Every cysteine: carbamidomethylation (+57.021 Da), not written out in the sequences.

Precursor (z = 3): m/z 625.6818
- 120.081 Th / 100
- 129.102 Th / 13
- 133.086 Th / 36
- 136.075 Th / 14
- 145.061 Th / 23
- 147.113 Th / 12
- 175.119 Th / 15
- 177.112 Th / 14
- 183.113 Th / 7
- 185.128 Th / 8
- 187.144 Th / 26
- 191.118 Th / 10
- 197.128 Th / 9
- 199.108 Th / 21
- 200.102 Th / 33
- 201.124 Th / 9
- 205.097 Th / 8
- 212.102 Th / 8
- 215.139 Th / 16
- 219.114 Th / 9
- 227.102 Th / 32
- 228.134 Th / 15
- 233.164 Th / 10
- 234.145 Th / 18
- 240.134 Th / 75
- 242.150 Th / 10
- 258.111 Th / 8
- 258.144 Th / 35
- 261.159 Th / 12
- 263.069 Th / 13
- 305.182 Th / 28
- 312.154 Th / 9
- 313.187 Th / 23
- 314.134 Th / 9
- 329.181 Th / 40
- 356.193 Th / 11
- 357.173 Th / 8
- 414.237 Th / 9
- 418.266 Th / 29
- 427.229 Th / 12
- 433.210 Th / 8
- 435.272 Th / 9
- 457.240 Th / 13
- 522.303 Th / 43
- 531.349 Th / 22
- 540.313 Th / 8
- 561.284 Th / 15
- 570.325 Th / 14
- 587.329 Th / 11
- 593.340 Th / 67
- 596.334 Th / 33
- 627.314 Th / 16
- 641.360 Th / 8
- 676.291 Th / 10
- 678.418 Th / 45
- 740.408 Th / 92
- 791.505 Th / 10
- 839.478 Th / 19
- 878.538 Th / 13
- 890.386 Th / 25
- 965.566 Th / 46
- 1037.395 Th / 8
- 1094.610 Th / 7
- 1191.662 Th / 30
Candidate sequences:
1. (+43.01)-TLAQLNPESSLFIIASK (strong, 90%)
PTMs: carbamylation on the N-terminus; Intensity explained: 60%; Cleavages seen: 16 of 16; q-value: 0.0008; Measured neutral mass: 1874.024 Da; Order not fixed by the main ion series: none
Peak assignments: F immonium at 120.081; y1-H2O at 129.102; b1 at 145.061; y1 at 147.113; int LA at 185.128; int PE-CO at 199.108; int AQ at 200.102; y4-NH3²⁺ at 201.124; int NP at 212.102; int PE at 227.102; int LN at 228.134; int LF-CO at 233.164; y2 at 234.145; b2-H2O at 240.134; int QL at 242.150; b2 at 258.144; int LF at 261.159; y3 at 305.182; int LAQ at 313.187; int PES at 314.134; b3 at 329.181; int QLN at 356.193; y4 at 418.266; int AQLN at 427.229; b4 at 457.240; y5 at 531.349; b5 at 570.325; y11-H2O²⁺ at 587.329; y11²⁺ at 596.334; y6 at 678.418; y7 at 791.505; y8 at 878.538; y9 at 965.566; y10 at 1094.610; y11 at 1191.662

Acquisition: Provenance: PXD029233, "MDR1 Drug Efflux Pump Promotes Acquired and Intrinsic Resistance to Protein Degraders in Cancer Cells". Origin (species): Homo sapiens. The sample: strain: SUM159; material: cancer cells; resistance: MZ1-resistant; extract: total proteome. Protease for the digest: trypsin. Note that fragmentation was by HCD.